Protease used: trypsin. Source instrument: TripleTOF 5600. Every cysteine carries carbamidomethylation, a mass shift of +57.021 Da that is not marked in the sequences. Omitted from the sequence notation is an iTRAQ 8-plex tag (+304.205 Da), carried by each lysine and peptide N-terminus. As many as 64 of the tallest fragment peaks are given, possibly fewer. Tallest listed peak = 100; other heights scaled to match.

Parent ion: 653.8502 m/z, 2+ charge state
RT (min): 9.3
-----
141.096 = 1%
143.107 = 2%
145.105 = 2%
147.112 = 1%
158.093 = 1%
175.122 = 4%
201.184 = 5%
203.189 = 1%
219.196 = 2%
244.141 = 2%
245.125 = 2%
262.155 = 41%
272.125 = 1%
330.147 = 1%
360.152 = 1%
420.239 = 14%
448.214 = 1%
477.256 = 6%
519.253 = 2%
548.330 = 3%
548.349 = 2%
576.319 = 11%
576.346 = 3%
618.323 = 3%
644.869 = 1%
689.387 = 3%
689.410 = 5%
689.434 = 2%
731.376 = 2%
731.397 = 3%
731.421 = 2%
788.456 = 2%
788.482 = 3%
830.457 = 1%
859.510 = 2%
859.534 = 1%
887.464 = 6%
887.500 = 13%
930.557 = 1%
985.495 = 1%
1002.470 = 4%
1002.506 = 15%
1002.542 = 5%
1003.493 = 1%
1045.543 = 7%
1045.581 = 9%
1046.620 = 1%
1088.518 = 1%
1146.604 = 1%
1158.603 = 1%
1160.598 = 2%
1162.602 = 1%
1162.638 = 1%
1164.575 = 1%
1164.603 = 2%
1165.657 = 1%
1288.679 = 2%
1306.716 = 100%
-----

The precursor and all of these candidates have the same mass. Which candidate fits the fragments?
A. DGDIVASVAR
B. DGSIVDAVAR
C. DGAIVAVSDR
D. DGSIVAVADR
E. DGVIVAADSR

The answer is E, DGVIVAADSR. Totals of matched b and y ions: 4 for A, 4 for B, 5 for C, 4 for D and 15 for E.

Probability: 99%
Marked peaks: y1-17 = 158.09, y2-18 = 244.14, y2-17 = 245.13, y2 = 262.16, y3-17 = 360.15, b1 = 420.24, y4 = 448.21, b2 = 477.26, y5 = 519.25, a3 = 548.33, b3 = 576.32, y6 = 618.32, prec-18(2+) = 644.87, b4 = 689.41, y7 = 731.40, b5 = 788.48, y8 = 830.46, b6 = 859.51, y9 = 887.50, b7 = 930.56, b8 = 1045.58, prec = 1306.72